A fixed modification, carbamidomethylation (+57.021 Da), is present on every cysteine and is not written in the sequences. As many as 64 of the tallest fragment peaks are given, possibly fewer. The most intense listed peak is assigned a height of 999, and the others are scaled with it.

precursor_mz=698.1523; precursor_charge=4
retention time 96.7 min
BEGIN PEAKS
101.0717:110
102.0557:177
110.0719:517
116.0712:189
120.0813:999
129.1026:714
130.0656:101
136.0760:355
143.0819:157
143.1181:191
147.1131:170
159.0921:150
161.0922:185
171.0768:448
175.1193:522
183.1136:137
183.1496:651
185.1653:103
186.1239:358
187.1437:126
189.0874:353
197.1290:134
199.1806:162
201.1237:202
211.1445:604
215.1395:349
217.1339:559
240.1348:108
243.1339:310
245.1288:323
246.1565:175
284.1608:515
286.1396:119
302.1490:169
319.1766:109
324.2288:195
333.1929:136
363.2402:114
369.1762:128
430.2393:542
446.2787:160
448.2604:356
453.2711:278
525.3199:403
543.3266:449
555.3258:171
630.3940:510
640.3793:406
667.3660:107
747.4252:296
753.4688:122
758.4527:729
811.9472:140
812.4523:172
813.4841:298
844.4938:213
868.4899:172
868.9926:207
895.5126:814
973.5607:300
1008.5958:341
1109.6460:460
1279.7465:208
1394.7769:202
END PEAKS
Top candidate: STLPFGKIPILEVDGLTLHQSLAIAR 99%
PTMs: none
Theoretical neutral mass: 2788.5851 Da
Matched intensity: 79%
From protein: Hematopoietic prostaglandin D synthase (HPGDS, O60760)
Residues: 44-69
Taxon: Homo sapiens
Order not fixed by the main ion series: S1-T2, L3-I8, P9-I10, G15-L16, S21-I24
Labelled peaks: Q immonium 101.0717, E immonium 102.0557, H immonium 110.0719, F immonium 120.0813, a2 161.0922, b2-18 171.0768, y1 175.1193, int. SL-18 183.1136, int. LP-28 183.1496, int. GK 186.1239, int. TL-28 187.1437, b2 189.0874, int. TL-18 197.1290, int. SL 201.1237, int. LP 211.1445, int. TL 215.1395, int. PF-28 217.1339, int. LE 243.1339, int. PF 245.1288, y2 246.1565, b3-18 284.1608, int. DGL 286.1396, int. PFG 302.1490, int. IPI 324.2288, int. FGK 333.1929, int. FGKI 446.2787, y8^2+ 448.2604, int. PILE 453.2711, int. PFGKI 543.3266, y10^2+ 555.3258, y6 630.3940, y12^2+ 640.3793, int. PILEVD 667.3660, y14^2+ 747.4252, y7 758.4527, y15^2+ 811.9472, y15^2+ 13C 812.4523, b8 844.4938, y16^2+ 868.4899, y16^2+ 13C 868.9926, y8 895.5126, y18^2+ 973.5607, y9 1008.5958, y10 1109.6460, y12 1279.7465, y13 1394.7769

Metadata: Species sampled: Homo sapiens. Sample details: material: breast tumor biopsy tissue; clinical group: breast adenocarcinoma. Peptides were produced with trypsin as the protease. These are HCD spectra.